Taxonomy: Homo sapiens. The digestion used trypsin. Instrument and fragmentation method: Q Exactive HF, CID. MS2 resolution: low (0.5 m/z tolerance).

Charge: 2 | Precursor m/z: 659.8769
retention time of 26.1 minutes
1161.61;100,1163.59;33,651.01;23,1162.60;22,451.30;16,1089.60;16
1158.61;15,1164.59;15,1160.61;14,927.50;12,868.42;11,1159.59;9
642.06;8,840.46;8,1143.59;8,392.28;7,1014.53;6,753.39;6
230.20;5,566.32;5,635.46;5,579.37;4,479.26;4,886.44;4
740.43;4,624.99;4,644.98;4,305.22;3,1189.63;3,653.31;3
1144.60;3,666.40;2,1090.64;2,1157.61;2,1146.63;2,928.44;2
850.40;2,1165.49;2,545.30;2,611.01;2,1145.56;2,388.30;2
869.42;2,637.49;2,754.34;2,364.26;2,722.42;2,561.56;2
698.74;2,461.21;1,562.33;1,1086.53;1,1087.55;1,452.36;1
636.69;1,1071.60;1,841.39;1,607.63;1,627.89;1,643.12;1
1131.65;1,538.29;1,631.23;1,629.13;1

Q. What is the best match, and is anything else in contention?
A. [+304.2071]-SSSSSQK[+304.2071]
P(correct): 99%

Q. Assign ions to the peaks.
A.
parent-H2O²⁺	651.01
y1 or a2	451.30
y6	927.50
b6	868.42
y5	840.46
b1	392.28
y4	753.39
b3	566.32
b4-H2O	635.46
y2	579.37
b2	479.26
b5	740.43
b4	653.31
y3	666.40
y6 M+1	928.44
b6-H2O	850.40
b6 M+1	869.42
y4 M+1	754.34
y5 M+1	841.39

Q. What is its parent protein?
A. Run domain Beclin-1-interacting and cysteine-rich domain-containing protein (RUBCN, Q92622), residues 355 to 361 (shared; other genes: 1).